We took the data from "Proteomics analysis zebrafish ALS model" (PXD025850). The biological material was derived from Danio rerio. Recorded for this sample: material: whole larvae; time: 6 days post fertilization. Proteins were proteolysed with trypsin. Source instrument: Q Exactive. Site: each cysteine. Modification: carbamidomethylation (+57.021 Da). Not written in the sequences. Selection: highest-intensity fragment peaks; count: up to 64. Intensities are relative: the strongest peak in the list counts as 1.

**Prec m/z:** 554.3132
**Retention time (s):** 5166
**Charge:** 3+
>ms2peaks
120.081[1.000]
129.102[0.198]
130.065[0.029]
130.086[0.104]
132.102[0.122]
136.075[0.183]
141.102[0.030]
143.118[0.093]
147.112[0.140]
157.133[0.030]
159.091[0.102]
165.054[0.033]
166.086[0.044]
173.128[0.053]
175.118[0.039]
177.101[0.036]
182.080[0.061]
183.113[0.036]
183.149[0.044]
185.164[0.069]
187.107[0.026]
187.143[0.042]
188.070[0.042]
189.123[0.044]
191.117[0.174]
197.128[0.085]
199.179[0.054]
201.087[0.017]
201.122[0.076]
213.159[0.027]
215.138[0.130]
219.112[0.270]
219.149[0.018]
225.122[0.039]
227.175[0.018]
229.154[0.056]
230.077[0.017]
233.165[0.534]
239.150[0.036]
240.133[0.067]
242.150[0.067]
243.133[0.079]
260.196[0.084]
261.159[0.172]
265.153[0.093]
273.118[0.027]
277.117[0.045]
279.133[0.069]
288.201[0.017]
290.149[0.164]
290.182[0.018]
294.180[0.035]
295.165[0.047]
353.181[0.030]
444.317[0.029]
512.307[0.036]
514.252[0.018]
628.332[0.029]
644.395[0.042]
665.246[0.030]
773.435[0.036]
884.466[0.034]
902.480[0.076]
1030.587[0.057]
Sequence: FIELQKEEAEALIK
Estimated confidence: 90%
Molecular formula: C76H125N17O24; Calculated mass: 1659.9083 Da; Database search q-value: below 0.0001; Species: Danio rerio; Measured neutral mass: 1659.918 Da; Residues the ladder does not order: F1-I2, E3-K6, A9-E10
Explained peaks: imm(F) 120.081, y1-H2O 129.102, y1-NH3 130.086, y1 147.112, y3^2 187.143, int. LI-CO 199.179, int. EA 201.087, int. IE-CO 215.138, int. IE-H2O 225.122, int. LI 227.175, a2 233.165, int. LQ 242.150, int. IE 243.133, y2 260.196, b2 261.159, y4 444.317, y6 644.395, y7 773.435, y8-H2O 884.466, y8 902.480